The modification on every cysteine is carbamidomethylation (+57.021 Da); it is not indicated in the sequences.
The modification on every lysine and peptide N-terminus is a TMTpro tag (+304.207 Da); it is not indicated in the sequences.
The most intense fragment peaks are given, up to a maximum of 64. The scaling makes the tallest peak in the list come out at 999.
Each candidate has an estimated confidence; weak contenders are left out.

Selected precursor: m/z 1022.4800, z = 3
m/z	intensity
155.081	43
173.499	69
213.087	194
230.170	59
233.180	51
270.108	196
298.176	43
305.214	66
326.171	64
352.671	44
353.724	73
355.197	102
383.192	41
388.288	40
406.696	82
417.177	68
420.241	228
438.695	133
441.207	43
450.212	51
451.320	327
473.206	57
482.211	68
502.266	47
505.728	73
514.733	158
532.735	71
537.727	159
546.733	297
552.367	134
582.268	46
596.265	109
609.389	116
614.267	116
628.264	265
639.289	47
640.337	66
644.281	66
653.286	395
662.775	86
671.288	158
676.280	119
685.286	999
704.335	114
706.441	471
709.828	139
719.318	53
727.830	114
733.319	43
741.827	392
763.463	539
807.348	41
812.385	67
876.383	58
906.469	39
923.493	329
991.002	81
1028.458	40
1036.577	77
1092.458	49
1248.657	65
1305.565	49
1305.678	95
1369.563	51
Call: DM[+15.9949]HGDSEYNIMFGPDICGPGTK
Confidence in the match: high
Other contenders: -
PTMs: oxidation on M2
Elemental formula: C119[13C]14H203N29[15N]4O43S3
Calculated monoisotopic mass: 3064.4226 Da
Mass error: -1.4 ppm
Share of listed intensity explained: 73%
Cleavages seen: 18 of 21
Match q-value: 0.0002
Species: Rattus norvegicus
Observed mass: 3064.418 Da
What each peak is:
155.081	43	internal GP
173.499	69	unknown
213.087	194	internal PD
230.170	59	unknown
233.180	51	unknown
270.108	196	internal GPD
298.176	43	unknown
305.214	66	intact tag
326.171	64	internal PDI
352.671	44	b3(2+)
353.724	73	y4(2+)
355.197	102	unknown
383.192	41	internal GPDI
388.288	40	unknown
406.696	82	unknown
417.177	68	internal FGPD
420.241	228	b1
438.695	133	b5(2+)
441.207	43	unknown
450.212	51	unknown
451.320	327	y1
473.206	57	b6-H2O(2+)
482.211	68	b6(2+)
502.266	47	unknown
505.728	73	unknown
514.733	158	unknown
532.735	71	unknown
537.727	159	b7-H2O(2+)
546.733	297	b7(2+)
552.367	134	y2
582.268	46	unknown
596.265	109	unknown
609.389	116	y3
614.267	116	unknown
628.264	265	b8(2+)
639.289	47	unknown
640.337	66	b3-CH4SO
644.281	66	unknown
653.286	395	unknown
662.775	86	unknown
671.288	158	unknown
676.280	119	b9-H2O(2+)
685.286	999	b9(2+)
704.335	114	b3
706.441	471	y4
709.828	139	unknown
719.318	53	unknown
727.830	114	unknown
733.319	43	b10-NH3(2+)
741.827	392	b10(2+)
763.463	539	y5
807.348	41	b11(2+)
812.385	67	b5-CH4SO
876.383	58	b5
906.469	39	y6-NH3
923.493	329	y6
991.002	81	unknown
1028.458	40	b7-CH4SO
1036.577	77	y7
1092.458	49	b7
1248.657	65	y9
1305.565	49	b9-CH4SO
1305.678	95	y10
1369.563	51	b9

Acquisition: The sample under study is from Rattus norvegicus. Recorded for this sample: material: whole brain. Protein digestion was performed with trypsin. Instrument: Orbitrap Fusion, HCD.